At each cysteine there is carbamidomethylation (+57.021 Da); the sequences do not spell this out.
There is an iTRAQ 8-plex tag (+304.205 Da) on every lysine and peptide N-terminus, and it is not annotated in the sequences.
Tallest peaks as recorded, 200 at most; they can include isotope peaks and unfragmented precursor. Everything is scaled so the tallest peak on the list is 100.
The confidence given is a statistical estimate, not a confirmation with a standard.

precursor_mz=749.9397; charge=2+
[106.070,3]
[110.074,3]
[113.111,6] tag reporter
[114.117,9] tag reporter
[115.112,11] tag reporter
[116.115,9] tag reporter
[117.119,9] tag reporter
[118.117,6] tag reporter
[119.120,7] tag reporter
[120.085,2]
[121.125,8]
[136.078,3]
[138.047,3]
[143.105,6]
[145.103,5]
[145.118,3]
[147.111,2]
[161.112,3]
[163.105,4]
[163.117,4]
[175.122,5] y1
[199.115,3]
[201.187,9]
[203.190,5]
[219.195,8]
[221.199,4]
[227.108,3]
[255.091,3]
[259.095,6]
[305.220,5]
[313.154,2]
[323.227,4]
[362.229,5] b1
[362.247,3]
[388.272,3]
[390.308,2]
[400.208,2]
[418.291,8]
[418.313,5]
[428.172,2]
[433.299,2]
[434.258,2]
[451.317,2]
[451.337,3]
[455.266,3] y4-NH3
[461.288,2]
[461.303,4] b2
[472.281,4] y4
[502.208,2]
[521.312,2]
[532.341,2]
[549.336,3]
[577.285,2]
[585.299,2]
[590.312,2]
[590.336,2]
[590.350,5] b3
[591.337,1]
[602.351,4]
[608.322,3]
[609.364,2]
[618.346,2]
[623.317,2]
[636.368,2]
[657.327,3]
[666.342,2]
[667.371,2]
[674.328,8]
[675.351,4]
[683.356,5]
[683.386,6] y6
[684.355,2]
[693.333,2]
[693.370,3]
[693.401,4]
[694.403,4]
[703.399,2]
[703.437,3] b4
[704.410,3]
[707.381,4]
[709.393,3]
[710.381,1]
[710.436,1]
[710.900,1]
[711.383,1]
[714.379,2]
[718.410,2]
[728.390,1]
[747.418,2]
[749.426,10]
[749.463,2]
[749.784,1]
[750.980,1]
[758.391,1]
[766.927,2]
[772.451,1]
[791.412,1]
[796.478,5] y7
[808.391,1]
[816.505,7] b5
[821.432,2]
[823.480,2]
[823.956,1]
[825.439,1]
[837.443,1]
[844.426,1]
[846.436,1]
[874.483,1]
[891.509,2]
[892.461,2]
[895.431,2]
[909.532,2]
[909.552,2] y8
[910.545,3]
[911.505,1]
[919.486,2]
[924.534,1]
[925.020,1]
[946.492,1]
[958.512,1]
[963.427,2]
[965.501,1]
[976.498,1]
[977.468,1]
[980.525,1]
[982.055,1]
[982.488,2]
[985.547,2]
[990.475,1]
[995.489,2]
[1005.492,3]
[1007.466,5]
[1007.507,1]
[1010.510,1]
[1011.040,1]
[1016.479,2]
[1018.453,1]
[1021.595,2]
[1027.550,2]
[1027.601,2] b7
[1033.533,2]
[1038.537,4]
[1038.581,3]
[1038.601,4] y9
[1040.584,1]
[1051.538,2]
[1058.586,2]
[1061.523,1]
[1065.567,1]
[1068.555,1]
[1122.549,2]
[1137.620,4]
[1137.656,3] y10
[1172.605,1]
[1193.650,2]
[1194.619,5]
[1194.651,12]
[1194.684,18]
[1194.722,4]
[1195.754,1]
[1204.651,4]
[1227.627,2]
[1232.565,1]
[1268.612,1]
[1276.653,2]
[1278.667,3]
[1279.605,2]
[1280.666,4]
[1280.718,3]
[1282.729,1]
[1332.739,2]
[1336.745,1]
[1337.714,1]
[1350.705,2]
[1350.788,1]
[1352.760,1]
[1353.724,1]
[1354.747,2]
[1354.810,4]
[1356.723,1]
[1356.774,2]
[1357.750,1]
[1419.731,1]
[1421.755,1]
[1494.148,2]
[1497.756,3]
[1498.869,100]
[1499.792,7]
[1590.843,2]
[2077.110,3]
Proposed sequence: GVEIIPNPVTR, probability 90%
Modified residues: only the fixed ones
Precursor error: -11.6 ppm
Matched intensity: 17%
Bond coverage: 7 of 10
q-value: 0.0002
Observed mass: 1497.865 Da

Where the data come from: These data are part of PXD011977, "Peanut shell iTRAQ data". Sample source (organism): Arachis hypogaea. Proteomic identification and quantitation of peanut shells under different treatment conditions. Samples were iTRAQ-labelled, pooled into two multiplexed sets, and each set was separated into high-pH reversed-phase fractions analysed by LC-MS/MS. Sample details: run type: fraction series; material: shell; extract: high-pH reversed-phase peptide fraction; itraq channels: mixed treatment conditions. Digestion enzyme: trypsin. Recorded on TripleTOF 5600.